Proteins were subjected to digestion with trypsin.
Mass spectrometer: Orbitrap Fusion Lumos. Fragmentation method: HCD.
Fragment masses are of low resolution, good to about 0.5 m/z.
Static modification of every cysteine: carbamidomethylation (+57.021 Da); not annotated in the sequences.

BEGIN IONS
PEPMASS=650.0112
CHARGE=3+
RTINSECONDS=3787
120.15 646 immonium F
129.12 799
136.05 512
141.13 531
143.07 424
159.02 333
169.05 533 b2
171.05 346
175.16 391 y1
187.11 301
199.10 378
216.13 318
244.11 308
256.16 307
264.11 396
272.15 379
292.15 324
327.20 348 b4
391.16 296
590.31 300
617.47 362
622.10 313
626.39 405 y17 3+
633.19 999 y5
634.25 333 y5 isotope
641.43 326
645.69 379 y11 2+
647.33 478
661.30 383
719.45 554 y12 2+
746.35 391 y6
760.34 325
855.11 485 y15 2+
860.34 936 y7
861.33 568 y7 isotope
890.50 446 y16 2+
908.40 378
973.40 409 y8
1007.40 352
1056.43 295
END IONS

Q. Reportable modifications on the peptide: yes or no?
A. No modifications to list.

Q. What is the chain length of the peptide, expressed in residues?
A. 18 residues in total.

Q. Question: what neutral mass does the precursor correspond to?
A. 1947.012 Da, calculated as (m/z − 1.00728) × 3.

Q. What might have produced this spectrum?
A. APASALFSTEINITDNKR 0.99

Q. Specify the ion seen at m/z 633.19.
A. The signal at m/z 633.19 corresponds to y5, namely the last 5 residues (TDNKR), charge 1+.

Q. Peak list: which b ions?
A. b2 and b4.

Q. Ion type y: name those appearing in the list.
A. y1, y5, y6, y7, y8, y11, y12, y15, y16 and y17.